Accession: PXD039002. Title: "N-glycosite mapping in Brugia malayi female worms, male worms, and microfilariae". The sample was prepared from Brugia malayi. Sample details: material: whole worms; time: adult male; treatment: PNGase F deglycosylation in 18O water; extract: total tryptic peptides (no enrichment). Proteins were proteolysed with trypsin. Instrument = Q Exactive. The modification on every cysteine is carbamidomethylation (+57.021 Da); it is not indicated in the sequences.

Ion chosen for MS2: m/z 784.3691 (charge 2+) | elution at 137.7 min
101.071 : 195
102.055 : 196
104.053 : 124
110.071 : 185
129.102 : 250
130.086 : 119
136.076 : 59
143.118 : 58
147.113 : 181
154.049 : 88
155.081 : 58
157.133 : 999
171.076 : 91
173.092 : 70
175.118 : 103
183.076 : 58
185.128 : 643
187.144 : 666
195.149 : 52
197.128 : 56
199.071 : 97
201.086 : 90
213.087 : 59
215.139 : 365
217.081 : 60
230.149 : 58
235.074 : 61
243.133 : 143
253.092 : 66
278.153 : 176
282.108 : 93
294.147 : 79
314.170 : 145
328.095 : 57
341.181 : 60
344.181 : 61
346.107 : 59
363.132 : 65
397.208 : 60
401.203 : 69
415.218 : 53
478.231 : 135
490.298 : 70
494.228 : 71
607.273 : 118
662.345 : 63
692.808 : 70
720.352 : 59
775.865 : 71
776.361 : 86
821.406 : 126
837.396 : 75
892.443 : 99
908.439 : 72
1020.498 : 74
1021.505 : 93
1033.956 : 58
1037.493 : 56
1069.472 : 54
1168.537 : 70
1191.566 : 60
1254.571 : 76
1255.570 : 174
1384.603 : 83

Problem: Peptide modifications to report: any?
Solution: Yes: oxidation on M5.

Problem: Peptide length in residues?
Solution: Residue count: 14.

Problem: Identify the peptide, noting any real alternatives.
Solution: ALESM(ox)QATLEAEMK
Confidence: firm

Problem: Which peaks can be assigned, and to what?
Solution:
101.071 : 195 imm. Q
102.055 : 196 imm. E
104.053 : 124 imm. M
110.071 : 185 unassigned
129.102 : 250 y1-H2O
130.086 : 119 y1-NH3
136.076 : 59 unassigned
143.118 : 58 unassigned
147.113 : 181 y1
154.049 : 88 unassigned
155.081 : 58 unassigned
157.133 : 999 a2
171.076 : 91 unassigned
173.092 : 70 unassigned
175.118 : 103 unassigned
183.076 : 58 unassigned
185.128 : 643 b2
187.144 : 666 unassigned
195.149 : 52 unassigned
197.128 : 56 unassigned
199.071 : 97 unassigned
201.086 : 90 unassigned
213.087 : 59 unassigned
215.139 : 365 unassigned
217.081 : 60 unassigned
230.149 : 58 unassigned
235.074 : 61 unassigned
243.133 : 143 unassigned
253.092 : 66 unassigned
278.153 : 176 y2
282.108 : 93 unassigned
294.147 : 79 unassigned
314.170 : 145 b3
328.095 : 57 unassigned
341.181 : 60 unassigned
344.181 : 61 int TLE
346.107 : 59 unassigned
363.132 : 65 int SM(ox)Q
397.208 : 60 unassigned
401.203 : 69 b4
415.218 : 53 int ATLE
478.231 : 135 y4
490.298 : 70 unassigned
494.228 : 71 unassigned
607.273 : 118 y5
662.345 : 63 unassigned
692.808 : 70 unassigned
720.352 : 59 y6
775.865 : 71 unassigned
776.361 : 86 unassigned
821.406 : 126 y7
837.396 : 75 unassigned
892.443 : 99 y8
908.439 : 72 unassigned
1020.498 : 74 y9
1021.505 : 93 y9 iso1
1033.956 : 58 unassigned
1037.493 : 56 unassigned
1069.472 : 54 unassigned
1168.537 : 70 unassigned
1191.566 : 60 unassigned
1254.571 : 76 y11
1255.570 : 174 unassigned
1384.603 : 83 unassigned